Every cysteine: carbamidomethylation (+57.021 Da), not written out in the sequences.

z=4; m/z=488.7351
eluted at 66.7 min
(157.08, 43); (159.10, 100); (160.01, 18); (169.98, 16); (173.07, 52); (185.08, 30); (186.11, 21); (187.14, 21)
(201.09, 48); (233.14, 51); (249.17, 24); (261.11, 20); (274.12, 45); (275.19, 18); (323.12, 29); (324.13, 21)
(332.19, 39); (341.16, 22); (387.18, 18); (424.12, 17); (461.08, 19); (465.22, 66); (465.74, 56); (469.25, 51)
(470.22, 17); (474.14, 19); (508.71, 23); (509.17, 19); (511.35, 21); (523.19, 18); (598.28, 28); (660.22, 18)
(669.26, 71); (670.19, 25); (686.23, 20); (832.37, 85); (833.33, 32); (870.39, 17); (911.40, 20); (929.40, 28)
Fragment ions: y(2) +KK 275.19, y(3) +G 332.19, y(4) +H 469.25, y(5) +E 598.28, y(6) +A 669.26, y(7) +Y 832.37, y(8) +P 929.40, y(8)++ 465.22, y(9)++ +S 508.71, b(2) +AE 201.09, b(3) +W 387.18, b(4) +S 474.14, b(6) +GE 660.22, y(8)-H2O 911.40, a(2) 173.07, Imm-W 159.10, y(4) isotope 470.22, y(6) isotope 670.19, y(7) isotope 833.33
Peptide candidates: {"AEWSGEYISPYAEHGKK": "high, 99%"}
Theoretical neutral mass: 1950.9112 Da
Intensity explained: 58%
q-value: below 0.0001
Protein: Met repressor (metJ, P0A8U8)
Position in protein: 2-18
Organism: Escherichia coli
Order taken from the database: A1-E2, G5-E6, Y7-I8

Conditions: Origin (species): Escherichia coli. The study compares the proteome of an ancestral methanol-dependent Escherichia coli strain (BW25113 ΔfrmA ΔtpiA expressing mdh, hps and phi) grown on methanol plus pyruvate with that of an evolved synthetic methylotroph grown on methanol alone. Five biological replicate cultures per strain were harvested at mid-exponential phase and analysed by label-free proteomics. Conditions of this sample: material: cells. Digest: trypsin. Spectrometer: Orbitrap Fusion Lumos. The fragment scans are low resolution (about ±0.5 m/z).